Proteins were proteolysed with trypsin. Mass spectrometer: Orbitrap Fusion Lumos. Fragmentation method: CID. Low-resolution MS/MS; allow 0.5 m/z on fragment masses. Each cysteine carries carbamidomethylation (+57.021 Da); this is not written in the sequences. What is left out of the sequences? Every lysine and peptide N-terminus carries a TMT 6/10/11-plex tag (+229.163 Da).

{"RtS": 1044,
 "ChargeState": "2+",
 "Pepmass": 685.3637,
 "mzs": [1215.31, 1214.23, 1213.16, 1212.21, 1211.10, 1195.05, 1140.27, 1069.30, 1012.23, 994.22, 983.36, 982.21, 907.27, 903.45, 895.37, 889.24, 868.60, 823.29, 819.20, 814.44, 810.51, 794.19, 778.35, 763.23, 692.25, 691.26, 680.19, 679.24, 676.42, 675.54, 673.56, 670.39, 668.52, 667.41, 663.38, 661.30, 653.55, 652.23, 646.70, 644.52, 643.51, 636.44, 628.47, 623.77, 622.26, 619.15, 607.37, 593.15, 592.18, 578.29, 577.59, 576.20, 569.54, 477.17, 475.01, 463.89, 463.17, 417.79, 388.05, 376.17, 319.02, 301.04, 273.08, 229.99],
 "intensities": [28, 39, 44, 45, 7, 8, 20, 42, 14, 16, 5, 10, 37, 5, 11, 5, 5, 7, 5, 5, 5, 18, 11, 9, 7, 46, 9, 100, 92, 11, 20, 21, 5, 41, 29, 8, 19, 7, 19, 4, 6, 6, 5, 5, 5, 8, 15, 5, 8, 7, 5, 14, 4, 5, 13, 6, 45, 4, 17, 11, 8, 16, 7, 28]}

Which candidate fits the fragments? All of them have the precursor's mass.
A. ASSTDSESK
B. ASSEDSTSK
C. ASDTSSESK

Choose A, ASSTDSESK. The b and y ions that match come to 16 for A, 10 for B and 12 for C.

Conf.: 99%
Ion assignments: 679.24 -> y(4)+ | 676.42 -> precursor-H2O++ | 691.26 -> b(5)+ | 463.17 -> y(2)+ | 1069.30 -> y(8)+ | 907.27 -> b(7)+ | 794.19 -> y(5)+ | 388.05 -> b(2)+ | 301.04 -> b(1)+ | 994.22 -> b(8)+ | 576.20 -> b(4)+ | 475.01 -> b(3)+ | 778.35 -> b(6)+ | 895.37 -> y(6)+ | 376.17 -> y(1)+ | 982.21 -> y(7)+ | 680.19 -> y(4)+ iso1 | 592.18 -> y(3)+ | 661.30 -> y(4)-H2O+ | 273.08 -> a(1)+ | 692.25 -> b(5)+ iso1 | 889.24 -> b(7)-H2O+ | 983.36 -> y(7)+ iso1